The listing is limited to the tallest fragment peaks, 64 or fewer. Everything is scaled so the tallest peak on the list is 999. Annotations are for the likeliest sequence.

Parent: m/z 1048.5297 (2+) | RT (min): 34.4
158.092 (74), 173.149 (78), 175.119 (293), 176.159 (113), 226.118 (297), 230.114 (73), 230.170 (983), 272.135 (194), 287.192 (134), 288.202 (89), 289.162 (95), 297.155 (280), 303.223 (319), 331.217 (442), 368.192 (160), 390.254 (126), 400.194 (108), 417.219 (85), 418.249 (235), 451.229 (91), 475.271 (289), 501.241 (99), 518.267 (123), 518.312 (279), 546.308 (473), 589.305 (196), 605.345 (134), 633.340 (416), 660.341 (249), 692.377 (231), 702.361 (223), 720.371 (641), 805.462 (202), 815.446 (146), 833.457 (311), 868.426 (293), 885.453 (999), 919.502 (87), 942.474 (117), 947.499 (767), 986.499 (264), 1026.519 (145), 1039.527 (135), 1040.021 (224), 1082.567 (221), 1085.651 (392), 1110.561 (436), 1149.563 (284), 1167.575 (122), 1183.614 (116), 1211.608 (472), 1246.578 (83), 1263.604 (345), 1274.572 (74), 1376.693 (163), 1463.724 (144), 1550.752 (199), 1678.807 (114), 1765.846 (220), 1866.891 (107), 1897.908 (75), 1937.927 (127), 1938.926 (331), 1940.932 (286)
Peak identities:
| m/z | ion |
|---|---|
| 175.119 | y1 +R |
| 289.162 | y2 +N |
| 417.219 | y3 +Q |
| 518.267 | y4 +T |
| 589.305 | y5 +A |
| 660.341 | y6 +A |
| 885.453 | y8 +PQ |
| 986.499 | y9 +T |
| 1149.563 | y10 +Y |
| 1263.604 | y11 +N |
| 1376.693 | y12 +I |
| 1463.724 | y13 +S |
| 1550.752 | y14 +S |
| 1678.807 | y16 +GA |
| 1765.846 | y17 +S |
| 331.217 | b1 +(+229.16)-T |
| 418.249 | b2 +S |
| 475.271 | b3 +G |
| 546.308 | b4 +A |
| 633.340 | b5 +S |
| 720.371 | b6 +S |
| 833.457 | b7 +I |
| 947.499 | b8 +N |
| 1110.561 | b9 +Y |
| 1211.608 | b10 +T |
| 158.092 | y1-NH3 |
| 272.135 | y2-NH3 |
| 400.194 | y3-NH3 |
| 501.241 | y4-NH3 |
| 868.426 | y8-NH3 |
| 1246.578 | y11-NH3 |
| 702.361 | b6-H2O |
| 815.446 | b7-H2O |
| 303.223 | a1 |
| 390.254 | a2 |
| 518.312 | a4 |
| 605.345 | a5 |
| 692.377 | a6 |
| 805.462 | a7 |
| 919.502 | a8 |
| 1082.567 | a9 |
| 1183.614 | a10 |
| 1039.527 | p-H2O++ |
| 1040.021 | p-NH3++ |
| 226.118 | internal-PQ |
| 230.114 | internal-TQ |
| 297.155 | internal-PQA |
| 368.192 | internal-PQAA |
| 230.170 | tag ion |
Possible identities: {"(+229.16)-TSGASSINYTPQAATQNR": "firm, 99%"}
Mods: a TMT 6/10/11-plex tag on the N-terminus
Chemical formula: C84[13C]4H143N26[15N]O32
Calculated monoisotopic mass: 2095.0497 Da
Precursor error: -2.3 ppm
Matched intensity: 85%
Backbone bonds with an ion: 16 of 17
Observed mass: 2095.045 Da
Stretches of unproven order: P11-Q12

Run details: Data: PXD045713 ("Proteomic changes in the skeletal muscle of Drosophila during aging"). The sample originates from Drosophila melanogaster. Conditions of this sample: run type: fraction series; strain: w1118; material: thorax (skeletal muscle), male; mixed conditions: age 1 week and 8 weeks; fraction: 12. Proteins were proteolysed with trypsin. Recorded with HCD fragmentation (instrument: Orbitrap Fusion).